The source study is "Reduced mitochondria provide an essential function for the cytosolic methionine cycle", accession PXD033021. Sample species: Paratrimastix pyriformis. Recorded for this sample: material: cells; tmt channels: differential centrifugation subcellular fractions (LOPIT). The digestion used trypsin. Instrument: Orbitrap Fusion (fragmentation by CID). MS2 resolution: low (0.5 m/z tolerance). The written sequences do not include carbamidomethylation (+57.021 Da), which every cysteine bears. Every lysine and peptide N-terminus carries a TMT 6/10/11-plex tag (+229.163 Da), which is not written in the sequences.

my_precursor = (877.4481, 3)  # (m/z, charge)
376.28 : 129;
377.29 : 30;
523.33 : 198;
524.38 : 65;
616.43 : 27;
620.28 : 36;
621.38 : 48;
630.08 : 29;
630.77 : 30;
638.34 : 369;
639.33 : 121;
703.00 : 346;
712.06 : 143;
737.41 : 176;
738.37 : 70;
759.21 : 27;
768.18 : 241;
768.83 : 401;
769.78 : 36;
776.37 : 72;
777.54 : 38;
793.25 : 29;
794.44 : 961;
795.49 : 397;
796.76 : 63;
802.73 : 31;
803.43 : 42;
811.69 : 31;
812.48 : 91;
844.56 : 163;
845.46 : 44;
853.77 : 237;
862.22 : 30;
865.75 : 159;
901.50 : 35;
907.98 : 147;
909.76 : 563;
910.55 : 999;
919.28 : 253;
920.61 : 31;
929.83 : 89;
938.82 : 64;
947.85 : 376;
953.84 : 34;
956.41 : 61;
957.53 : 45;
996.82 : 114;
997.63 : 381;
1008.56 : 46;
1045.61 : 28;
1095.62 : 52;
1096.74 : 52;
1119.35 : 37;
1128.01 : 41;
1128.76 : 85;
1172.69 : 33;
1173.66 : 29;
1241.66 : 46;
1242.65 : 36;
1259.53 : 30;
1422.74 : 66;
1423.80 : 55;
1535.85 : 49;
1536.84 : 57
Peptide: FADETYTDSYISTIGVDFK (high, 99%)
Modified residues: only the fixed ones
Molecular formula: C115[13C]8H182N22[15N]2O39
Precursor error: +0.7 ppm
Intensity explained: 56%
Cleavages seen: 11 of 18
Protein's organism: Paratrimastix pyriformis
Precursor neutral mass: 2629.322 Da
Residues whose order the peaks leave open: F1-T5, T7-S9, T13-I14
Peak annotations:
y1	376.28
y2	523.33
y3	638.34
y4	737.41
y5	794.44
y7	1008.56
y8	1095.62
b5	793.25
b6	956.41
b9	1259.53
b10	1422.74
b10^2	712.06
b11	1535.85
b11^2	768.83
b15^2	947.85
b16^2	996.82
y3-H2O	620.28
b10-H2O^2	703.00
b17-H2O^2	1045.61
b13-H2O^2 or b13-NH3^2	853.77
b14^2 or y14^2	919.28
y2 isotope	524.38
y3 isotope	639.33
y4 isotope	738.37
y5 isotope	795.49
b6 isotope	957.53
b10 isotope	1423.80
b11 isotope	1536.84